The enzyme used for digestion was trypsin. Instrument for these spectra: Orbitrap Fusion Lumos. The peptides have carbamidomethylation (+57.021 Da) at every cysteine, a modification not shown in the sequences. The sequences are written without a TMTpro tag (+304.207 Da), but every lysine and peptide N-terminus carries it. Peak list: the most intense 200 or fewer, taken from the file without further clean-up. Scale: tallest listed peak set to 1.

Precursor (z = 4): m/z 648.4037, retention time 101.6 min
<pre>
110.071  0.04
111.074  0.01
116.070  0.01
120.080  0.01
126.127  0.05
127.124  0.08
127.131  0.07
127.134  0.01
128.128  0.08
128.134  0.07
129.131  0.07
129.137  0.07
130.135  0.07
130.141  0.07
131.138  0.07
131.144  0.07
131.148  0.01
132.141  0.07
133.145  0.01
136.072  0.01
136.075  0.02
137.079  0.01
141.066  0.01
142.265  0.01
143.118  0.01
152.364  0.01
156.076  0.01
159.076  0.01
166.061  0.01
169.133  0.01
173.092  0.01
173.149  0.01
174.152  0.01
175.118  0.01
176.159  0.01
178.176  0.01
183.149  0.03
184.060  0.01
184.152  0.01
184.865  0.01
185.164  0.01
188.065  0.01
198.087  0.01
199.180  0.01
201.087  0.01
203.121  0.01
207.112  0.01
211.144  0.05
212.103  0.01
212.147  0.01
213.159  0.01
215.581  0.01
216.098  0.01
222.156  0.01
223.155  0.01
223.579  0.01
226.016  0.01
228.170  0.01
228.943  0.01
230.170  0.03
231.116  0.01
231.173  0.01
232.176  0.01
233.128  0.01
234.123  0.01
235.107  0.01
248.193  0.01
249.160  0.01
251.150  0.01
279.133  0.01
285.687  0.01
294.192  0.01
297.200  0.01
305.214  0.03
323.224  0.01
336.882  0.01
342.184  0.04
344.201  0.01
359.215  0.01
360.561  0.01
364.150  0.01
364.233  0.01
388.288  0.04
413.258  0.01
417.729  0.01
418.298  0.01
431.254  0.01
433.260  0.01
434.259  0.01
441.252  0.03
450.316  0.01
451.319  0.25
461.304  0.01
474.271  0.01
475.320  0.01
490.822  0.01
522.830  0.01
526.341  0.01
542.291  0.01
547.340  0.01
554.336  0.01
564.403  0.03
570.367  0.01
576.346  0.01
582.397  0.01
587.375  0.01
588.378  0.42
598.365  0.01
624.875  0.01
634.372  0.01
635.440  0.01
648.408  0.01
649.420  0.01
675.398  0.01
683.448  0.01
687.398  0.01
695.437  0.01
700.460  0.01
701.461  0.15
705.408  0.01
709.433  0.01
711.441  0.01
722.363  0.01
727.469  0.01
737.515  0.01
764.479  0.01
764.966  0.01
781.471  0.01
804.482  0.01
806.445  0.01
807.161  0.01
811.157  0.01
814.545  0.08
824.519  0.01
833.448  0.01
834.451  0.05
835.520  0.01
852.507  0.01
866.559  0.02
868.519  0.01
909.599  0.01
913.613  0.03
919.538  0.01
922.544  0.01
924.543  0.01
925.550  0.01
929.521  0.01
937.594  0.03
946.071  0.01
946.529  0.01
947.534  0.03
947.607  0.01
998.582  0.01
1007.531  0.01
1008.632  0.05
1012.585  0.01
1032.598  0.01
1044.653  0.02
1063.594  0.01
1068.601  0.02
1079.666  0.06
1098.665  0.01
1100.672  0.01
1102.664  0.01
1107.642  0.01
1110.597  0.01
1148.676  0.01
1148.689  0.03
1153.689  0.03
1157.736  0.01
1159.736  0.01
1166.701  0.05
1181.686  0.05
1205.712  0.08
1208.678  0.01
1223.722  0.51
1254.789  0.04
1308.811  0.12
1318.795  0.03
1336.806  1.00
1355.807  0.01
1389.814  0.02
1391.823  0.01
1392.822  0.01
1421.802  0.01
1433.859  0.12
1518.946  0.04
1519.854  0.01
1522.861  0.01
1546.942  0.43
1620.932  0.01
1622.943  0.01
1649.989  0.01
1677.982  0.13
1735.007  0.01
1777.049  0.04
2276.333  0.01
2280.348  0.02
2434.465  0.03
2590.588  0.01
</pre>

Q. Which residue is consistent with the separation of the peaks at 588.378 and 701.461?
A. They sit 113.083 apart, and that matches leucine or isoleucine (L/I) (residue mass 113.084).

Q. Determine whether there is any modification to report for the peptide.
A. No modification to report.

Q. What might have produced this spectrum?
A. KEAAASGLPLMVIIHK
How sure: 99%

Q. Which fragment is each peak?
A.
  110.071 imm(H)
  111.074 imm(H) isotope
  126.127 tag reporter
  127.124 tag reporter
  127.131 tag reporter
  127.134 tag reporter
  128.128 tag reporter
  128.134 tag reporter
  129.131 tag reporter
  129.137 tag reporter
  130.135 tag reporter
  130.141 tag reporter
  131.138 tag reporter
  131.144 tag reporter
  131.148 tag reporter
  132.141 tag reporter
  133.145 tag reporter
  141.066 internal-AS-H2O
  159.076 internal-AS
  173.092 internal-EA-CO
  183.149 internal-LP-CO
  184.152 internal-LP-CO isotope
  185.164 internal-VI-CO
  198.087 internal-ASG-H2O
  201.087 internal-EA
  203.121 internal-MV-CO
  211.144 internal-LP
  212.147 internal-LP isotope
  213.159 internal-VI
  216.098 internal-ASG
  223.155 internal-IH-CO
  231.116 internal-MV
  251.150 internal-IH
  305.214 whole tag
  342.184 internal-PLM
  344.201 internal-LMV
  364.233 internal-IIH
  441.252 internal-PLMV
  451.319 y1
  522.830 y6++
  554.336 internal-PLMVI
  570.367 y2-H2O
  588.378 y2
  683.448 y3-H2O
  701.461 y3
  737.515 b1
  764.966 b10-H2O++
  814.545 y4
  866.559 b2
  909.599 a3
  913.613 y5
  937.594 b3
  1008.632 b4
  1044.653 y6
  1079.666 b5
  1148.689 b6-H2O
  1157.736 y7
  1166.701 b6
  1205.712 b7-H2O
  1223.722 b7
  1254.789 y8
  1308.811 a8
  1318.795 b8-H2O
  1336.806 b8
  1433.859 b9
  1518.946 a10
  1546.942 b10
  1649.989 a11
  1677.982 b11
  1777.049 b12
  2590.588 p
Another precursor seems to contribute: LESAELYAEAIK (3+), giving b2 547.340, y2 564.403, b3 634.372, y3 635.440, b4 705.408, y4 764.479, b5 834.451, y5 835.520, b6 947.534, y6 998.582, b7 1110.597